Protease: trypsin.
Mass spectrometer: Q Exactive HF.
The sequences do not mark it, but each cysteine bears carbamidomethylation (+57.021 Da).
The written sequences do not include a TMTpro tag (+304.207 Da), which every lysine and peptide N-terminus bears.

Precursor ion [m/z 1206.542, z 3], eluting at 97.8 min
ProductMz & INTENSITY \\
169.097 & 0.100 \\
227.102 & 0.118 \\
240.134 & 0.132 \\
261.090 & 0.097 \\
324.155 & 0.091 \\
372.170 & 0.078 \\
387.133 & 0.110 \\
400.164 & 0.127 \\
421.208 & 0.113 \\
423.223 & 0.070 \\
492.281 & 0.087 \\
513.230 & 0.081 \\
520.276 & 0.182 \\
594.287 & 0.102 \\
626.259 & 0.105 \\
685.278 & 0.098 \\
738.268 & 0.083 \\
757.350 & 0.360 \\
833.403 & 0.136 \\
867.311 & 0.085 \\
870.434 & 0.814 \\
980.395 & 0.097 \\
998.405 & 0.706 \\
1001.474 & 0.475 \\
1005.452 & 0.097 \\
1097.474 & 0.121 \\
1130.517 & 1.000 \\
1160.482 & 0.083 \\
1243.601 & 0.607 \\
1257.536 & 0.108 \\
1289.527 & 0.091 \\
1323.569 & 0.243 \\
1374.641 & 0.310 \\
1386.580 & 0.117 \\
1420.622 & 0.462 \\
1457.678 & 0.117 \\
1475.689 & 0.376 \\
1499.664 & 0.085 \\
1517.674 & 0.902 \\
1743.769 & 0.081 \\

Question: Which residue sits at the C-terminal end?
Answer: Leucine or isoleucine, symbol L/I.

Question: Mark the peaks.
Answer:
m/z 513.23: y4
m/z 685.28: y6 +GD
m/z 998.41: y9 +PTD
m/z 1097.47: y10 +V
m/z 1323.57: y12 +PE
m/z 1420.62: y13 +P
m/z 1517.67: y14 +P
m/z 1743.77: y16 +PE
m/z 594.29: b2 +CE
m/z 757.35: b3 +Y
m/z 870.43: b4 +L
m/z 1001.47: b5 +M
m/z 1130.52: b6 +E
m/z 1243.60: b7 +L
m/z 1374.64: b8 +M
m/z 1475.69: b9 +T
m/z 980.40: y9-18
m/z 1499.66: y14-18
m/z 1457.68: b9-18
m/z 169.10: internal PA
m/z 227.10: internal PE
m/z 240.13: internal PAA
m/z 261.09: internal ME
m/z 324.16: internal PEP
m/z 387.13: internal CPE
m/z 400.16: internal PAAC
m/z 421.21: internal PEPP
m/z 423.22: internal PPEV
m/z 520.28: internal PPPEV
m/z 626.26: internal PAACPE

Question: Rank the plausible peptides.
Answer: CEYLMELMTPAACPEPPPEVPTDGDHDEL, probability 0.99

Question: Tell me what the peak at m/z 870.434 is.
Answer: The peak at m/z 870.434 is b4: the first 4 residues (CEYL), charge 1+.

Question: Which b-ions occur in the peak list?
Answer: b2, b3, b4, b5, b6, b7, b8 and b9.